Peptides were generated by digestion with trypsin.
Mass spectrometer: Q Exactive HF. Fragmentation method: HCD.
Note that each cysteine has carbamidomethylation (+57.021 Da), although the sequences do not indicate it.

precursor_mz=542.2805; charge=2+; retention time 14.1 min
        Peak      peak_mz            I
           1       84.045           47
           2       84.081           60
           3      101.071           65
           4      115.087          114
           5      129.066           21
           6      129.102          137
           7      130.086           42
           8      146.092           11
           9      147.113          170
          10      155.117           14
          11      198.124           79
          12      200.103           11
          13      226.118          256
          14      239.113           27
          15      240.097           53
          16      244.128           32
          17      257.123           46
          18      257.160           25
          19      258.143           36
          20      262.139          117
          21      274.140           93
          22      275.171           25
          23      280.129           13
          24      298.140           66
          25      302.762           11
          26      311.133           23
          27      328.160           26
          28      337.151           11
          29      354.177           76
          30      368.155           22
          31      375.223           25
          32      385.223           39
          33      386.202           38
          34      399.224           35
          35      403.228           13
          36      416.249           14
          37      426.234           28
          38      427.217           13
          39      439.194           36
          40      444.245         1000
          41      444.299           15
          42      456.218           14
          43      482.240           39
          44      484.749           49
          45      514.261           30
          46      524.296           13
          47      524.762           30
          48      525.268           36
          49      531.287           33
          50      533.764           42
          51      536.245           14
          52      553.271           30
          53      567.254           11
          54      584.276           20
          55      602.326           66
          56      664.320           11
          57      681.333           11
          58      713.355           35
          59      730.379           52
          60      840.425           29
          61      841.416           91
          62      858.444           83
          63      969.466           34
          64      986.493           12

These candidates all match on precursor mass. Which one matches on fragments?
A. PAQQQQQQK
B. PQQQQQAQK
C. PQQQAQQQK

Answer C: PQQQAQQQK. Totals of matched b and y ions: 7 for A, 9 for B and 13 for C.

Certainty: confident, 99%
Ions assigned: 147.113 [y1] | 275.171 [y2] | 403.228 [y3] | 531.287 [y4] | 602.326 [y5] | 730.379 [y6] | 858.444 [y7] | 986.493 [y8] | 226.118 [b2] | 354.177 [b3] | 482.240 [b4] | 553.271 [b5] | 681.333 [b6] | 129.102 [y1-H2O] | 130.086 [y1-NH3] | 257.160 [y2-H2O] | 258.143 [y2-NH3] | 386.202 [y3-NH3] | 514.261 [y4-NH3] | 713.355 [y6-NH3] | 841.416 [y7-NH3] | 969.466 [y8-NH3] | 337.151 [b3-NH3] | 536.245 [b5-NH3] | 198.124 [a2] | 533.764 [parent-NH3 2+] | 328.160 [int(QQA)] | 456.218 [int(QQQA)] | 84.045 [imm. Q-NH3] | 84.081 [imm. K-NH3] | 101.071 [imm. Q]